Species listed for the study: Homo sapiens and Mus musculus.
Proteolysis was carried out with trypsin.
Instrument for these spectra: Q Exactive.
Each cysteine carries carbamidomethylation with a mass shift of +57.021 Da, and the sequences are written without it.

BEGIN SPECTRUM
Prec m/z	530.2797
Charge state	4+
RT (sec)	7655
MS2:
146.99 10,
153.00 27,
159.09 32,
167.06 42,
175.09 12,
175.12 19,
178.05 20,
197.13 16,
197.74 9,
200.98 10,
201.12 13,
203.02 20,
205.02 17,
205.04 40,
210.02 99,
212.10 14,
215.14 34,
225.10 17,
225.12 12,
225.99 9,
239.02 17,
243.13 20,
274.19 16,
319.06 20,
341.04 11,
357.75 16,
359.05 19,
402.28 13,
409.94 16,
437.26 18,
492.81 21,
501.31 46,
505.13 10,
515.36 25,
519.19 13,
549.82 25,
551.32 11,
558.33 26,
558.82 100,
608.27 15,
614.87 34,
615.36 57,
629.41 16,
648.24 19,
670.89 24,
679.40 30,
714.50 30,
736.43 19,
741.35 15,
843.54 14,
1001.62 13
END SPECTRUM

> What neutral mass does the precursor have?
Multiplying (m/z − 1.00728) by 4 gives a neutral mass of 2117.090 Da.

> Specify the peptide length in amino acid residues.
Number of residues: 19.

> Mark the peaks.
402.28 (y3+), 515.36 (y4+), 714.50 (y6+), 357.75 (y6++), 843.54 (y7+), 1001.62 (y9+), 501.31 (y9++), 558.33 (y10++), 614.87 (y11++), 679.40 (y12++), 519.19 (b5+), 648.24 (b6+), 549.82 (y10-NH3++), 670.89 (y12-NH3++), 159.09 (immonium W)

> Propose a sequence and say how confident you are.
MSGGWELELNGTEAKLVRK
Confidence: 99%